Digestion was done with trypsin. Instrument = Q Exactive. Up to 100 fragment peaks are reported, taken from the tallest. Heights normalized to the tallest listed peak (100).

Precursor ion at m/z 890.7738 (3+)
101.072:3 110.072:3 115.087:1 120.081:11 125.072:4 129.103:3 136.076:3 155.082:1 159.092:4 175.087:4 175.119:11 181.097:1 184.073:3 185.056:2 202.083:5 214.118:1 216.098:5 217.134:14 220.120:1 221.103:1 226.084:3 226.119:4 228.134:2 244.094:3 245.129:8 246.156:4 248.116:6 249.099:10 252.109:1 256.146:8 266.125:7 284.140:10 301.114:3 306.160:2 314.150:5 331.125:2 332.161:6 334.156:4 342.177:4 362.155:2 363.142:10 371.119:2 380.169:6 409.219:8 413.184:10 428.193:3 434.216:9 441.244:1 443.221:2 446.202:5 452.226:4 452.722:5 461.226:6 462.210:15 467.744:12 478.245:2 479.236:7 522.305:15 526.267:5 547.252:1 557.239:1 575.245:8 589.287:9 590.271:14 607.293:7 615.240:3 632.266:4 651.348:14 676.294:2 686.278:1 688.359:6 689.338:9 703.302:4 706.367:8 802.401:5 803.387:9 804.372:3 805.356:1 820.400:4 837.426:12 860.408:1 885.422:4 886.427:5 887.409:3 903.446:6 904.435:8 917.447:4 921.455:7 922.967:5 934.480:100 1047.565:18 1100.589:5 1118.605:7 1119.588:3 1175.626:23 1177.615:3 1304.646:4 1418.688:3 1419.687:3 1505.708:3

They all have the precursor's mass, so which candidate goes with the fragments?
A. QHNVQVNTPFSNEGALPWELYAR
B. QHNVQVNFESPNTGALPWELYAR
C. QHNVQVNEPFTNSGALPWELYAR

Best fit: A
Matched b and y ions per candidate: 20 for A, 18 for B and 18 for C.

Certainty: 99%
Matched peaks: 101.072 [a1], 110.072 [Imm-H], 120.081 [Imm-F], 136.076 [Imm-Y], 159.092 [Imm-W], 175.119 [y1], 184.073 [internal-SN-H2O], 202.083 [internal-SN], 214.118 [internal-NV], 216.098 [internal-NT], 217.134 [internal-PF-CO], 226.084 [internal-NE-H2O], 228.134 [internal-VQ], 244.094 [internal-NE], 245.129 [internal-PF], 246.156 [y2], 248.116 [b2-H2O], 249.099 [b2-NH3], 252.109 [internal-HN], 256.146 [internal-PW-CO], 266.125 [b2], 284.140 [internal-PW], 301.114 [internal-NEG], 314.150 [internal-PFS-H2O], 331.125 [internal-SNE], 332.161 [internal-PFS], 342.177 [internal-NVQ], 362.155 [b3-H2O], 363.142 [b3-NH3], 380.169 [b3], 409.219 [y3], 413.184 [internal-PWE], 441.244 [internal-NVQV], 446.202 [internal-PFSN], 452.226 [b8-H2O++], 452.722 [b8-NH3++], 461.226 [b8++], 462.210 [b4-NH3], 467.744 [y7++], 479.236 [b4], 522.305 [y4], 526.267 [internal-LPWE], 575.245 [internal-PFSNE], 589.287 [b5-H2O], 590.271 [b5-NH3], 607.293 [b5], 632.266 [internal-PFSNEG], 651.348 [y5], 688.359 [b6-H2O], 689.338 [b6-NH3], 706.367 [b6], 802.401 [b7-H2O], 803.387 [b7-NH3], 820.400 [b7], 837.426 [y6], 860.408 [b16-NH3++], 903.446 [b8-H2O], 904.435 [b8-NH3], 917.447 [b17++], 921.455 [b8], 934.480 [y7], 1047.565 [y8], 1100.589 [y9-H2O], 1118.605 [y9], 1175.626 [y10]